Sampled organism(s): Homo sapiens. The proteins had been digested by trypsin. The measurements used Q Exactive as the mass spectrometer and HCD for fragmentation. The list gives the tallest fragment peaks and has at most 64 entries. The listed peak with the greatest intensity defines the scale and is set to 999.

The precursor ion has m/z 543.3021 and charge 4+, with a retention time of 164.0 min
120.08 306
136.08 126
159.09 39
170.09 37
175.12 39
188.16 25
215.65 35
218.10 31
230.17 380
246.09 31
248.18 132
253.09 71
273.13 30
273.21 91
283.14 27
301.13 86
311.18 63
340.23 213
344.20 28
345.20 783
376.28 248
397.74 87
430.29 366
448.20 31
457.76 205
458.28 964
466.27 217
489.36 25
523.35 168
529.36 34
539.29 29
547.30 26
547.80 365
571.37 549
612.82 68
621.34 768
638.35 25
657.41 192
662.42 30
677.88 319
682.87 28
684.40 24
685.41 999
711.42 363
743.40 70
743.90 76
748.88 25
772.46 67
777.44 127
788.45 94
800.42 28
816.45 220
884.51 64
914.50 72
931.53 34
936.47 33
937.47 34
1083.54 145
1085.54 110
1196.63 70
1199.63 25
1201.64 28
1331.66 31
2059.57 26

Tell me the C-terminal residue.
Lysine (K).

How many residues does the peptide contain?
The peptide has 13 residues.

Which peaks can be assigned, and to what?
120.08 (imm. F); 136.08 (imm. Y); 218.10 (NM-CO internal); 230.17 (tag ion); 246.09 (NM internal); 253.09 (HD internal); 273.13 (YH-CO internal); 301.13 (YH internal); 311.18 (y5 3+); 340.23 (y3 2+); 345.20 (b1); 376.28 (y1); 397.74 (y4 2+); 430.29 (a2); 448.20 (FYH internal); 457.76 (y5-NH3 2+); 458.28 (b2); 466.27 (y5 2+); 523.35 (y2); 539.29 (y6-NH3 2+); 547.80 (y6 2+); 571.37 (b3); 612.82 (y7-NH3 2+); 621.34 (y7 2+); 657.41 (a4); 662.42 (y3-NH3); 677.88 (y8 2+); 685.41 (b4); 743.40 (y9 2+); 743.90 (y9 2+ isotope); 777.44 (y4-NH3); 788.45 (a5); 800.42 (y10 2+); 816.45 (b5); 914.50 (y5-NH3); 931.53 (y5)

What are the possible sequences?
{"[TMT6plex]-DIINMLFYHDRFK[TMT6plex]": "99%"}

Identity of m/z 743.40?
The ion y9 2+ accounts for m/z 743.40: the last 9 residues (MLFYHDRFK), charge 2+.

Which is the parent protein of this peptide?
Glycogen phosphorylase, liver form (PYGL, P06737), residues 761 to 773.

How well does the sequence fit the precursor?
Since the calculated m/z is 543.3025, the error works out to -0.8 ppm.

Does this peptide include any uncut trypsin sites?
Total missed: 1 (after R11).